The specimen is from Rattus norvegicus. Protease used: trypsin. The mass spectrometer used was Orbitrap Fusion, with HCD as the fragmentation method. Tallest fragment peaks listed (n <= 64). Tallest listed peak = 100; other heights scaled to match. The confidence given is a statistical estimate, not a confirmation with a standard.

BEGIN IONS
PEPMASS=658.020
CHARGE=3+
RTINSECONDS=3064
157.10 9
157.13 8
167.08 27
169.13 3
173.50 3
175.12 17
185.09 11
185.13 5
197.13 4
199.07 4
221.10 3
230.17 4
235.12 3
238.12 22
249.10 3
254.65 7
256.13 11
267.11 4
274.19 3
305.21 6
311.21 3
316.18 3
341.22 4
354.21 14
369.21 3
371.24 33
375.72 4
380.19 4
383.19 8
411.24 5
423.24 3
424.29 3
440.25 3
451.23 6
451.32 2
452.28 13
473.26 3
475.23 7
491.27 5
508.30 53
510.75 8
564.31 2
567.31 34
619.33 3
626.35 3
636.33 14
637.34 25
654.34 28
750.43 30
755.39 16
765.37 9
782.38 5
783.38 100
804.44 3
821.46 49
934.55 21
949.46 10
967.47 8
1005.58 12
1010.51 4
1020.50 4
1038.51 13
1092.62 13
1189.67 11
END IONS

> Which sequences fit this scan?
1. (tmtpro)-FDSEPSALALEHPVR	99%

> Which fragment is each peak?
157.10 (int PS-CO); 157.13 (int AL-CO); 167.08 (int PS-H2O); 169.13 (int PV-CO); 175.12 (y1); 185.09 (int PS); 185.13 (int AL); 197.13 (int PV); 235.12 (int HP); 238.12 (int PSA-H2O); 249.10 (int EH-H2O); 254.65 (y4²⁺); 256.13 (int PSA); 267.11 (int EH); 274.19 (y2); 305.21 (tag ion); 354.21 (y3-NH3); 369.21 (int PSAL); 371.24 (y3); 375.72 (y6²⁺); 380.19 (int LEH); 411.24 (y7²⁺); 424.29 (a1); 440.25 (int PSALA); 451.23 (int ALEH); 452.28 (b1); 491.27 (y4-NH3); 508.30 (y4); 567.31 (b2); 619.33 (y5-H2O); 626.35 (a3); 636.33 (b3-H2O); 637.34 (y5); 654.34 (b3); 750.43 (y6); 755.39 (a4); 765.37 (b4-H2O); 783.38 (b4); 804.44 (y7-NH3); 821.46 (y7); 934.55 (y8); 949.46 (b6-H2O); 967.47 (b6); 1005.58 (y9); 1010.51 (a7); 1020.50 (b7-H2O); 1038.51 (b7); 1092.62 (y10); 1189.67 (y11)

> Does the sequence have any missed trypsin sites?
No missed sites.

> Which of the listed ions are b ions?
b1, b2, b3, b4, b6 and b7.